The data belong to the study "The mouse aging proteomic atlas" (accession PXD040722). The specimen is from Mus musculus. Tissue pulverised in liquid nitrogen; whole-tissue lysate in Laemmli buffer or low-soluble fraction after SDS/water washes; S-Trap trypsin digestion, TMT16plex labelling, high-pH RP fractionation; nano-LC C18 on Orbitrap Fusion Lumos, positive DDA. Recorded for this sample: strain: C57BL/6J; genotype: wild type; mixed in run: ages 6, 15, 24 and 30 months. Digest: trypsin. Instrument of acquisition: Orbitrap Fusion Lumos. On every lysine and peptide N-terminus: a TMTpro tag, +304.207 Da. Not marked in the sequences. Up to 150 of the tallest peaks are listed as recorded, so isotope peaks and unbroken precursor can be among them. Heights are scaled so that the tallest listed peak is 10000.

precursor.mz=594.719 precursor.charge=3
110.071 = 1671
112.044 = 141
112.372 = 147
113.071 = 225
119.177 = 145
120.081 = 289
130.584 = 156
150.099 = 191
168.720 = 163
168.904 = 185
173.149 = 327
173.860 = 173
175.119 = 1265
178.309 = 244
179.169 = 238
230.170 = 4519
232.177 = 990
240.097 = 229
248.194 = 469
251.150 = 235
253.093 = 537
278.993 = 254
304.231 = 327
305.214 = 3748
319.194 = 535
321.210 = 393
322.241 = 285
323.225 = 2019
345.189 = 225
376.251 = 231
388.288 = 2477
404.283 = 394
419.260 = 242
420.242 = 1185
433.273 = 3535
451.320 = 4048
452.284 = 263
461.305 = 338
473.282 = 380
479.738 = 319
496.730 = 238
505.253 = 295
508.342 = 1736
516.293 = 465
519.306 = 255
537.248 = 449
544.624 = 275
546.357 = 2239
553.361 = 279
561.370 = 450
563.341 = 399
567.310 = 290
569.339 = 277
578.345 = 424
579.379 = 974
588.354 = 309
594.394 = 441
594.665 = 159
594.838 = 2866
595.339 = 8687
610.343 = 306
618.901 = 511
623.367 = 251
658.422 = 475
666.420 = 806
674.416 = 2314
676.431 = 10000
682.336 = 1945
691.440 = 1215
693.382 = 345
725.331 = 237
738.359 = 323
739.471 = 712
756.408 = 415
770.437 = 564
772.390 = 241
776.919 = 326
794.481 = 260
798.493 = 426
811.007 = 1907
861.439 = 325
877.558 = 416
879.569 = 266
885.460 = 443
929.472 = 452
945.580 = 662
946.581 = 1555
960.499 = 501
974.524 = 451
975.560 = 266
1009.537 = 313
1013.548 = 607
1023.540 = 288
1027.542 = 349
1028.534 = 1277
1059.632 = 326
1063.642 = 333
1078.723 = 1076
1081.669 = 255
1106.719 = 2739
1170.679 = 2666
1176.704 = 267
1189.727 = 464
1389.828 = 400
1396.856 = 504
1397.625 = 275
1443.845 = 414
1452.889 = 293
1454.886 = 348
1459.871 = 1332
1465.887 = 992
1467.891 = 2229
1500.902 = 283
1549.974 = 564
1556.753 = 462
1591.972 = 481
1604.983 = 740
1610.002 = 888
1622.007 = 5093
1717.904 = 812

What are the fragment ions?
676.431 is y3, 451.320 is y1, 305.214 is intact tag, 433.273 is b1, 1106.719 is b4, 674.416 is b3, 546.357 is b2, 1078.723 is a4, 579.379 is y2, 666.420 is b6^2, 618.901 is y5^2, 658.422 is y3-18, 561.370 is y2-18

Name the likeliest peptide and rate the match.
{"QLQKPQK": "98%"}

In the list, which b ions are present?
b1, b2, b3, b4 and b6.

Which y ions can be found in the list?
y1, y2, y3 and y5.